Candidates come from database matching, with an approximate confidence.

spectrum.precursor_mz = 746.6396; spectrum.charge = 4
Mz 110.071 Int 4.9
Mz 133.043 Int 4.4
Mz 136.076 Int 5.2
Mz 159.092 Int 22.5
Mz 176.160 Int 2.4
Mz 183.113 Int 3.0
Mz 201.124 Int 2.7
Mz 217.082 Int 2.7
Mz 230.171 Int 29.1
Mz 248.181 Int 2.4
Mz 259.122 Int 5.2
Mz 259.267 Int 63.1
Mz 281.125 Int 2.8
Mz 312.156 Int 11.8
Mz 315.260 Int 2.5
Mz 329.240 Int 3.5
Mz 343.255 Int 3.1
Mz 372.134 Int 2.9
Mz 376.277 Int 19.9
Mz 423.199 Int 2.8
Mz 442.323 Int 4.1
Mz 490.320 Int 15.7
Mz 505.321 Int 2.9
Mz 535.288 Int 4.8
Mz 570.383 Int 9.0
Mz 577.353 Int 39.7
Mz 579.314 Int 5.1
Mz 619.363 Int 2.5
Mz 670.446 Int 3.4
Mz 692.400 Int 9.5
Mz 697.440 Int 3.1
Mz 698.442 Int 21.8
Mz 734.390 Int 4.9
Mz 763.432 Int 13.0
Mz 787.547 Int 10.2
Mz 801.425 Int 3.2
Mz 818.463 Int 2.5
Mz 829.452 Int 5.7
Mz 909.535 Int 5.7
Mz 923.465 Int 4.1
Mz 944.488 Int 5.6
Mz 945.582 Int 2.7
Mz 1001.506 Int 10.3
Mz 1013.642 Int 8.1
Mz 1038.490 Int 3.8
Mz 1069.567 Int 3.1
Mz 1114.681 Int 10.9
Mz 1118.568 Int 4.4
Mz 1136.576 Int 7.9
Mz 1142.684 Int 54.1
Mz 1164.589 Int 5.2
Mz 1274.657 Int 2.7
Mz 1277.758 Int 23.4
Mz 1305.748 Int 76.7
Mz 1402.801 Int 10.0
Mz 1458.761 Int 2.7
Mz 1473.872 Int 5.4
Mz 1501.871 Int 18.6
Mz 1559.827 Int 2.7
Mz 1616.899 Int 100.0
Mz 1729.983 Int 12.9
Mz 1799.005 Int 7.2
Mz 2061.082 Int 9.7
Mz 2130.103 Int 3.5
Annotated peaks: 376.277 y1; 490.320 y2; 577.353 y3; 763.432 y4; 923.465 y5; 1038.490 y6; 343.255 b1; 787.547 b3; 1013.642 b5; 1142.684 b6; 1305.748 b7; 1402.801 b8; 1501.871 b9; 1616.899 b10; 1729.983 b11; 2061.082 b14; 1799.005 b12-H2O; 315.260 a1; 1277.758 a7; 1473.872 a9; 183.113 internal LS-H2O; 201.124 internal LS; 217.082 internal SE; 312.156 internal PVD; 133.043 immonium C(cam); 136.076 immonium Y; 159.092 immonium W; 230.171 cleaved tag
Best candidate: [TMT6plex]-ISK[TMT6plex]PEEYPVDLSEDC[Carbamidomethyl]WSNK[TMT6plex] [0.99]
Formula: C124[13C]12H210N27[15N]3O42S | Calculated monoisotopic mass: 2982.5253 Da | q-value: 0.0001 | Source protein: Nicotinate phosphoribosyltransferase (pncB, O32090) | Species: Bacillus subtilis | Order not fixed by the main ion series: S2-K3, P4-E5, S12-E13

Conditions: organism=Bacillus subtilis PY79. Sample details: strain: PY79; material: mature spores; extract: high pH reversed-phase peptide fraction; fraction: 4. Proteins were cut into peptides with trypsin. Source instrument: Orbitrap Fusion.